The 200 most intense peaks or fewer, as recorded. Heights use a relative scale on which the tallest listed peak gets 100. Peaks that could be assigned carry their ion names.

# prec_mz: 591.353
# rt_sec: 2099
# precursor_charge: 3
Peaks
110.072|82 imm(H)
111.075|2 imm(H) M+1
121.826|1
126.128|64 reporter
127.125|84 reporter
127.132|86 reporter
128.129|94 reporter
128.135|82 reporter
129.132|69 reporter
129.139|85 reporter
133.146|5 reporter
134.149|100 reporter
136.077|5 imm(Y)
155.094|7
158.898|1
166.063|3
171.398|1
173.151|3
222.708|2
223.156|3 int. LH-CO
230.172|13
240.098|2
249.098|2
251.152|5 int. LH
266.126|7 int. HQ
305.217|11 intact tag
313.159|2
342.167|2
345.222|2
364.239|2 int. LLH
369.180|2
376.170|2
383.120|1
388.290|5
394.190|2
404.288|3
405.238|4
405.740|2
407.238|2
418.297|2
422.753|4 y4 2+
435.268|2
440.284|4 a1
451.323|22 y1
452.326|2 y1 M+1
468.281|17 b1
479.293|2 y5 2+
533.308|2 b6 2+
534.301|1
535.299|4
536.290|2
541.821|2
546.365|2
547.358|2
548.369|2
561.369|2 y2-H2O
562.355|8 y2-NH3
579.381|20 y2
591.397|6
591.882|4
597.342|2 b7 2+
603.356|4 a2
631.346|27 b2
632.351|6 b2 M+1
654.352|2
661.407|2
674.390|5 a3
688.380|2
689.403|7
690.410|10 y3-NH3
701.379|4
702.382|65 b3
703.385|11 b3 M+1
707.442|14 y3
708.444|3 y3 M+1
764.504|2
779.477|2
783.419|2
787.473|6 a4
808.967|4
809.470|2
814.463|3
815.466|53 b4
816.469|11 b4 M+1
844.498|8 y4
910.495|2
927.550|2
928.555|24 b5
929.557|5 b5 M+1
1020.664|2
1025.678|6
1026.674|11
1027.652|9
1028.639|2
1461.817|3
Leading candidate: (tmtpro)-YYALLHQQK(tmtpro)
Assignment confidence: very high, 99%
Alternative assignments: nothing close
Mods: a TMTpro tag on the N-terminus and a TMTpro tag on K9
Formula: C71[13C]14H132N16[15N]4O20
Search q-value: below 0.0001
Order not shown by the fragments: none

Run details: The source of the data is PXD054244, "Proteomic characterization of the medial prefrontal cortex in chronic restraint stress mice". Sample species: Mus musculus. The sample: material: medial prefrontal cortex. The protease here was trypsin. Acquired on Orbitrap Fusion Lumos.